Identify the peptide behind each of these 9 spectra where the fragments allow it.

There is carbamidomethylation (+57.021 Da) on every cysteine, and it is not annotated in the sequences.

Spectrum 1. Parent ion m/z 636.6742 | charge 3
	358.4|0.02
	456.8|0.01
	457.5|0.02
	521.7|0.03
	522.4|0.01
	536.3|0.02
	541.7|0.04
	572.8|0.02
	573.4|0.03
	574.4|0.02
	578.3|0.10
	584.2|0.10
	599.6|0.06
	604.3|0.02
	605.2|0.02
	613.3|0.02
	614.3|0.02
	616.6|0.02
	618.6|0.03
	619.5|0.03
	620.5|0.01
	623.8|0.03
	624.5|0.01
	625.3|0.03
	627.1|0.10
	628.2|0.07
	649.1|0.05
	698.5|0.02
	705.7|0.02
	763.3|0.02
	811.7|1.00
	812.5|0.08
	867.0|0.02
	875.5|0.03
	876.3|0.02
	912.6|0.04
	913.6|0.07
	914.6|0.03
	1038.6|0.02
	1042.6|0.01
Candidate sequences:
  ASQPDLVDTPTSSK[Label:13C(6)]PQPK[Label:13C(6)] (confidence 90%)
From protein: Proliferation marker protein Ki-67 (MKI67, P46013) | Location: 1739-1756 | Organism: Homo sapiens
Peak labels:
599.6  y(11)(2+)
649.1  y(12)(2+) +V
811.7  y(15)(2+) +PDL
875.5  y(16)(2+) +Q
578.3  y(16)-H2O(3+)
584.2  y(16)(3+) or a(6)

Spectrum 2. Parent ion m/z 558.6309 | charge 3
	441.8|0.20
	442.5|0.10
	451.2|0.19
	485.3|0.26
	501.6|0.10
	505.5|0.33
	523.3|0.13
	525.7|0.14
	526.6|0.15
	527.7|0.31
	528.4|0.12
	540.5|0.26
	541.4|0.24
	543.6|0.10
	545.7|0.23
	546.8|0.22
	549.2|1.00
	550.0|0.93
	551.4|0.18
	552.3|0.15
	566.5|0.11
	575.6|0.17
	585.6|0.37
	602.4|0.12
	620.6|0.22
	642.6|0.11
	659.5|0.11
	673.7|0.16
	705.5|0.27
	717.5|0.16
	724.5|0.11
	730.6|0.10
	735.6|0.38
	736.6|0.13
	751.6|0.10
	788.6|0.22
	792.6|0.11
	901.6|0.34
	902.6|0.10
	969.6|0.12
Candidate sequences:
  LK[Label:13C(6)]GEATVSFDDPPSAK[Label:13C(6)] (confidence 65%)
Peak labels:
620.6  y(6)
735.6  y(7) +D
441.8  y(8)(2+) +F
969.6  y(9) +S
485.3  y(9)(2+)
705.5  b(7)
792.6  b(8) +S
527.7  b(10)(2+) +FD
602.4  y(6)-H2O
505.5  y(5) or b(5)
585.6  y(11)(2+) or b(11)(2+)
736.6  y(7) M+1

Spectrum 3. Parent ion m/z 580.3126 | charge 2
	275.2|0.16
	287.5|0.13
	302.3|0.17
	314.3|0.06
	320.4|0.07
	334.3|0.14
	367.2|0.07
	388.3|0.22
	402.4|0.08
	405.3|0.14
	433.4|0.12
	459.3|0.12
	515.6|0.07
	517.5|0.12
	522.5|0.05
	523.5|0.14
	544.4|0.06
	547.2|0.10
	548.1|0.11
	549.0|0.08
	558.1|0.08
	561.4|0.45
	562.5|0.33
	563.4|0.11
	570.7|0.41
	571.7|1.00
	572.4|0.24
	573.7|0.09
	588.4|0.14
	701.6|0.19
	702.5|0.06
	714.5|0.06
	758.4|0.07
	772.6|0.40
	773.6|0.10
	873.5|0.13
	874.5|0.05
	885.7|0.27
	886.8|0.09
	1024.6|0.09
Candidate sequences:
  NCLALADDK[Label:13C(6)]K[Label:13C(6)] (confidence 99%)
From protein: Core histone macro-H2A.1 (MACROH2A1, O75367) | Location: 293-302 | Organism: Homo sapiens
Peak labels:
287.5  y(2) +K[Label:13C(6)]K[Label:13C(6)]
402.4  y(3) +D
517.5  y(4) +D
588.4  y(5) +A
701.6  y(6) +L
772.6  y(7) +A
885.7  y(8) +L
523.5  y(9)(2+) +C
275.2  b(2) +NC
388.3  b(3) +L
459.3  b(4) +A
572.4  b(5) +L
758.4  b(7) +AD
873.5  b(8) +D
544.4  a(5)
571.7  parent-H2O(2+)
702.5  y(6) M+1
773.6  y(7) M+1
874.5  b(8) M+1
886.8  y(8) M+1

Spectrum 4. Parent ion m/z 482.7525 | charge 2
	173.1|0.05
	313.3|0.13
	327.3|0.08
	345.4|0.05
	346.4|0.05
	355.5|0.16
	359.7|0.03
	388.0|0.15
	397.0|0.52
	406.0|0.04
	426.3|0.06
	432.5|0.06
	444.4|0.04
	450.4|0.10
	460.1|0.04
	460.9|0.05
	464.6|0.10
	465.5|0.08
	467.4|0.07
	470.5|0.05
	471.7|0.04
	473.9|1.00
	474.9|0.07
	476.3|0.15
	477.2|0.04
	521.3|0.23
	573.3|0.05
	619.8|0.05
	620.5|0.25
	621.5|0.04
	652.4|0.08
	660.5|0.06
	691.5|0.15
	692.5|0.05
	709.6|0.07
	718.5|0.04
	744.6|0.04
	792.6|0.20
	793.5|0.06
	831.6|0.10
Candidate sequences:
  TATAVAHCK[Label:13C(6)] (confidence 99%)
From protein: Small ribosomal subunit protein uS9 (RPS16, P62249) | Location: 18-26 | Organism: Homo sapiens
Peak labels:
313.3  y(2) +CK[Label:13C(6)]
450.4  y(3) +H
521.3  y(4) +A
620.5  y(5) +V
691.5  y(6) +A
792.6  y(7) +T
397.0  y(7)(2+)
173.1  b(2) +TA
345.4  b(4) +TA
444.4  b(5) +V
652.4  b(7) +AH
388.0  y(7)-H2O(2+)
327.3  b(4)-H2O
426.3  b(5)-H2O
473.9  parent-H2O(2+)
621.5  y(5) M+1
692.5  y(6) M+1
793.5  y(7) M+1

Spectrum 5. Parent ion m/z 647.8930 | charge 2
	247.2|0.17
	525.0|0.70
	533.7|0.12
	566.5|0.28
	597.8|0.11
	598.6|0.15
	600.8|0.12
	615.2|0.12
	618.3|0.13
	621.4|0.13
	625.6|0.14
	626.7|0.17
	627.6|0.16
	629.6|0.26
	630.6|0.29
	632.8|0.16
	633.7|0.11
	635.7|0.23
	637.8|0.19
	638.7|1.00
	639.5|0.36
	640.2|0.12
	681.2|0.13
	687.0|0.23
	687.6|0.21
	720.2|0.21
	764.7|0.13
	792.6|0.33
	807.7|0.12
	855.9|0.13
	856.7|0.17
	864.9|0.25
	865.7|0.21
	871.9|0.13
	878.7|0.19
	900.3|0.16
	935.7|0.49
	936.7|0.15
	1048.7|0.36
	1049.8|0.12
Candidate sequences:
  VFIGNLNTALVK[Label:13C(6)] (confidence 60%)
Peak labels:
764.7  y(7)
878.7  y(8) +N
935.7  y(9) +G
1048.7  y(10) +I
525.0  y(10)(2+)
598.6  y(11)(2+) +F
247.2  b(2) +VF
638.7  parent-H2O(2+)
936.7  y(9) M+1
1049.8  y(10) M+1

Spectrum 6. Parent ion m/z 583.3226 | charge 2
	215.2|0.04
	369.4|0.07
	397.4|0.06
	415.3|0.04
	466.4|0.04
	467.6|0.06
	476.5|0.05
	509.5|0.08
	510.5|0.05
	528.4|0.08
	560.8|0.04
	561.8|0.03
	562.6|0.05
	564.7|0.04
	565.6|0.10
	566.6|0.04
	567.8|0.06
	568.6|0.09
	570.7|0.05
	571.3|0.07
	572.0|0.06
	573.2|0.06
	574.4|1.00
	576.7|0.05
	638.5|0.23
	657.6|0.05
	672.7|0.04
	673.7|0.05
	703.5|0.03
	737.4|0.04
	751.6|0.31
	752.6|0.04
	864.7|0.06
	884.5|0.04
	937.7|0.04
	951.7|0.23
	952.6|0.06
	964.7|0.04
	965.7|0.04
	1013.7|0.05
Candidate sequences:
  VDSLLENLEK[Label:13C(6)] (confidence 99%)
Peak labels:
509.5  y(4)
638.5  y(5) +E
751.6  y(6) +L
864.7  y(7) +L
951.7  y(8) +S
476.5  y(8)(2+)
215.2  b(2) +VD
415.3  b(4) +SL
528.4  b(5) +L
884.5  b(8) +ENL
1013.7  b(9) +E
397.4  b(4)-H2O
574.4  parent-H2O(2+)
752.6  y(6) M+1
952.6  y(8) M+1

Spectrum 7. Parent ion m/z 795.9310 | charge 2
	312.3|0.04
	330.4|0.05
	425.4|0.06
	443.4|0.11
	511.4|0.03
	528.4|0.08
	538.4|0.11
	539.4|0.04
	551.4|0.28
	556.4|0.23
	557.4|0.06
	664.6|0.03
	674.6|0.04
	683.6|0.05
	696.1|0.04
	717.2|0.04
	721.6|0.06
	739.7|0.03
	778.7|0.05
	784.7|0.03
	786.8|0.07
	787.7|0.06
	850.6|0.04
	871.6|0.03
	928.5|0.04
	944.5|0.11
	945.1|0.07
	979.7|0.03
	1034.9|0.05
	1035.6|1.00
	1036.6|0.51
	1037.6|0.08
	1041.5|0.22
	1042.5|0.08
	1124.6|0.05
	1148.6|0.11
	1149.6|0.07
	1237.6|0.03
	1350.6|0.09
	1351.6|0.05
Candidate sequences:
  LSELLPEEVEAEVK[Label:13C(6)] (confidence 85%)
From protein: Nucleolar protein 58 (NOP58, Q9Y2X3) | Location: 222-235 | Organism: Homo sapiens
Peak labels:
1035.6  y(9)
1148.6  y(10) +L
696.1  y(12)(2+) +EL
739.7  y(13)(2+) +S
330.4  b(3) +LSE
443.4  b(4) +L
556.4  b(5) +L
312.3  b(3)-H2O
425.4  b(4)-H2O
538.4  b(5)-H2O
528.4  a(5)
539.4  b(5)-H2O M+1
557.4  b(5) M+1
1036.6  y(9) M+1
1149.6  y(10) M+1

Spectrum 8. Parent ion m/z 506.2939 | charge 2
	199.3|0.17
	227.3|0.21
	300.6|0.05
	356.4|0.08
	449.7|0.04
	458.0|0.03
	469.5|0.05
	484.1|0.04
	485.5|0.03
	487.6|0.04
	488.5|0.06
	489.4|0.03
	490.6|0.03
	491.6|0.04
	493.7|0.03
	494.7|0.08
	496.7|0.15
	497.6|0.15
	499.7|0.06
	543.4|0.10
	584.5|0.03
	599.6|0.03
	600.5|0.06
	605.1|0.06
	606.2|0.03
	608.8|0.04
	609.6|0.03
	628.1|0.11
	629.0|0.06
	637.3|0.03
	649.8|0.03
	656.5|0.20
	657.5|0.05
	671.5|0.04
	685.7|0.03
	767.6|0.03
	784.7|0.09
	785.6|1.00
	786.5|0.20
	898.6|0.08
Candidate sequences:
  ILELDQFK[Label:13C(6)] (confidence 99%)
From protein: X-ray repair cross-complementing protein 6 (XRCC6, P12956) | Location: 116-123 | Organism: Homo sapiens
Peak labels:
543.4  y(4)
656.5  y(5) +L
785.6  y(6) +E
898.6  y(7) +L
227.3  b(2) +IL
356.4  b(3) +E
469.5  b(4) +L
584.5  b(5) +D
767.6  y(6)-H2O
199.3  a(2)
497.6  parent-H2O(2+)
657.5  y(5) M+1
786.5  y(6) M+1

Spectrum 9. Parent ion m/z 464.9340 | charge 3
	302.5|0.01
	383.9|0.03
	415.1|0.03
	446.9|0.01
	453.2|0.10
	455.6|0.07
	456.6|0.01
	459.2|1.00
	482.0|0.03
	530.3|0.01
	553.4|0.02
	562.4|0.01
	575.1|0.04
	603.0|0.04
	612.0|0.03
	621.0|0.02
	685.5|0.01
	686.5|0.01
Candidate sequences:
  EDSVK[Label:13C(6)]PGAHLTVK[Label:13C(6)] (confidence 30%)
Peak labels:
415.1  y(8)(2+)
482.0  y(9)(2+) +K[Label:13C(6)]
575.1  y(11)(2+) +SV
383.9  y(11)(3+)
621.0  b(12)(2+)
612.0  b(12)-H2O(2+)
459.2  parent-H2O(3+)

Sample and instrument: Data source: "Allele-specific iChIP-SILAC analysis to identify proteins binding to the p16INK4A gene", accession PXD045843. In terms of species, the sample is from Homo sapiens. The sample: strain: HCT116; material: cells; treatment: anti-FLAG immunoprecipitation (iChIP of p16INK4A locus). Peptides were produced with trypsin as the protease. Measured on LTQ Orbitrap Velos (CID). The fragment scans are low resolution (about ±0.5 m/z).